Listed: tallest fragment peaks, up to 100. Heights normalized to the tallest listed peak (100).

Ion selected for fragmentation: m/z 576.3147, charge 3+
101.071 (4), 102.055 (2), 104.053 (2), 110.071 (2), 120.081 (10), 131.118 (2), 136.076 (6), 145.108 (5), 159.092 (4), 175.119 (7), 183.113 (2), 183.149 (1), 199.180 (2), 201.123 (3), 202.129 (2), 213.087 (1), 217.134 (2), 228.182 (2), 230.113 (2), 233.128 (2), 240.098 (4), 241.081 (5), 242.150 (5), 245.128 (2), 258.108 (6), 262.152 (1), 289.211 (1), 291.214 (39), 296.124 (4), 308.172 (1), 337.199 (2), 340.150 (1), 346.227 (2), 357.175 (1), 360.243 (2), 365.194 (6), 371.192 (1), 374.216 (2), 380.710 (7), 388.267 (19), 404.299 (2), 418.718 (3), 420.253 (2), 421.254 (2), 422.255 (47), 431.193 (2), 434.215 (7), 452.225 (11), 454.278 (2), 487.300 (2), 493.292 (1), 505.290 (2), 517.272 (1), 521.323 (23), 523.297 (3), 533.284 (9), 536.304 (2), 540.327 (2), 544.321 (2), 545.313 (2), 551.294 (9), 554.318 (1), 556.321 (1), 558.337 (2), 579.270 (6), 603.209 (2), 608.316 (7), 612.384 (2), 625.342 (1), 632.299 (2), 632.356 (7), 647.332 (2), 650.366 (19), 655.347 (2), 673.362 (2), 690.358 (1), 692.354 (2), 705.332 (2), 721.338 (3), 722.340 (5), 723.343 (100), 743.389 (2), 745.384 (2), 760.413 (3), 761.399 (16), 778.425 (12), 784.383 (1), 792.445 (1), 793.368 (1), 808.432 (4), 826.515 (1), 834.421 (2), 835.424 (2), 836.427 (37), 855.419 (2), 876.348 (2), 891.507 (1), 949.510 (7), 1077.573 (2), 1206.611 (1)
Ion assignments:
mz,ion
291.214,y1
422.255,y2
521.323,y3
650.366,y4
778.425,y5
891.507,y6
202.129,b1
365.194,b2
452.225,b3
551.294,b4
608.316,b5
723.343,b6
836.427,b7
949.510,b8
1077.573,b9
1206.611,b10
632.356,y4-H2O
760.413,y5-H2O
761.399,y5-NH3
380.710,y5-H2O²⁺
673.362,y11-NH3²⁺
434.215,b3-H2O
533.284,b4-H2O
705.332,b6-H2O
337.199,a2
523.297,a4
808.432,a7
230.113,int. QE-CO
240.098,int. QE-H2O
242.150,int. LQ
258.108,int. QE
357.175,int. QEV
371.192,int. LQE
101.071,Imm-Q
102.055,Imm-E
104.053,Imm-M
136.076,Imm-Y
145.108,whole tag
Peptide: (+144.10)-GYSVGDLLQEVMK(+144.10) (prob. 99%)
Calculated monoisotopic mass: 1725.9215 Da | Share of listed intensity explained: 73%

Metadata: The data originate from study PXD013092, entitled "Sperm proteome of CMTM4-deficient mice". Species: Mus musculus. enzyme=trypsin. Analysis was carried out on Q Exactive.